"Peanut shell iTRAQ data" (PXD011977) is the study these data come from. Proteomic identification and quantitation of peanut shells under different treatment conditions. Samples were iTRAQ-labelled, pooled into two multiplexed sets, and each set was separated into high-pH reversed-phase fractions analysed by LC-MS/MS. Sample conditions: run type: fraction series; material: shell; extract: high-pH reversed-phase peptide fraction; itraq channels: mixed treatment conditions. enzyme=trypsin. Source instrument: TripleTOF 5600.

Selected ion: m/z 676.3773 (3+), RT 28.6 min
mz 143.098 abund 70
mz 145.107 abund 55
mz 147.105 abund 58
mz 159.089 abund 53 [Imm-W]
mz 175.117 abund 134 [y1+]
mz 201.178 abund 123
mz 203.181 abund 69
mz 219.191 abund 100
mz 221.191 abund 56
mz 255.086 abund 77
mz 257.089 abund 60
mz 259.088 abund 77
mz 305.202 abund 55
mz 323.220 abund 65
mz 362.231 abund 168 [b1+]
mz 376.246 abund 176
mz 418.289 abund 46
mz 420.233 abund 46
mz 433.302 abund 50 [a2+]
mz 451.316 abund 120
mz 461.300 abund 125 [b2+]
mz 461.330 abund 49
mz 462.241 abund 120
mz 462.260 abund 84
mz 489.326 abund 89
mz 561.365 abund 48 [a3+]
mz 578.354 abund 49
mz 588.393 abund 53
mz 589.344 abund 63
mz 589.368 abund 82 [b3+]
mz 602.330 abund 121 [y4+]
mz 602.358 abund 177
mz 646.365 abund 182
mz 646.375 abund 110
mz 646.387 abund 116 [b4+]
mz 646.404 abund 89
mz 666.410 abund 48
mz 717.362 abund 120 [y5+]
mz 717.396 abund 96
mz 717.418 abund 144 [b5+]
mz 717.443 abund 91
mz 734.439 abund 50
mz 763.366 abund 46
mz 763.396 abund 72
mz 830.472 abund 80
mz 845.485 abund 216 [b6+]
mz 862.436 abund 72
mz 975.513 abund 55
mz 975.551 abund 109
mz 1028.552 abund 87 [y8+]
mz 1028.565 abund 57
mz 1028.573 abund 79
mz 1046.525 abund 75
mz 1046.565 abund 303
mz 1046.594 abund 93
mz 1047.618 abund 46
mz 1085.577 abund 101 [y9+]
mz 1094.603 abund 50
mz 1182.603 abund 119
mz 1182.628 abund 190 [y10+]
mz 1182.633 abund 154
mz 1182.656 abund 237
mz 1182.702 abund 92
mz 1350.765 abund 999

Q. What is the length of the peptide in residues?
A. 16 residues in total.

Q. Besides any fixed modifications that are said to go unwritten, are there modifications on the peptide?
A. Yes (an iTRAQ 8-plex tag on the N-terminus).

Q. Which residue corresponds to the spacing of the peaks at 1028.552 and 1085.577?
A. Here the gap is 57.025, a match for glycine (G) with its residue mass of 57.021.

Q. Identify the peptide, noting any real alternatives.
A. (itraq8)-GVQGAQPGPTLDWIQR
ID confidence: firm

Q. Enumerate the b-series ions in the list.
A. b1, b2, b3, b4, b5 and b6.

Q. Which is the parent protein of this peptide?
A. non-specific protein-tyrosine kinase (DS421_19g668730, A0A6B9VEA7), residues 162 to 177 (other genes whose proteins hold it: 2).